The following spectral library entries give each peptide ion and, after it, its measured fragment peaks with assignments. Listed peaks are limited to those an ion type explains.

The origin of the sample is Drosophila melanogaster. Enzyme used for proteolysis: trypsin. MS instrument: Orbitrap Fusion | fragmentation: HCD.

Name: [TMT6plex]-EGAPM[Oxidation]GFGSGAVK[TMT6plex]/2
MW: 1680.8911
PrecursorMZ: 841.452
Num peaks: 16
230.169 48 intact tag
331.218 32 a1
359.212 26 b1
376.276 56 y1
416.234 23 b2
459.276 39 a3
475.344 12 y2
487.272 32 b3
546.380 13 y3
603.403 10 y4
747.454 15 y6
809.452 100 parent-CH4SO 2+
951.547 15 y8
1072.527 16 b10-CH4SO
1131.635 33 y10-CH4SO
1143.564 12 b11-CH4SO
Confidence: 0.99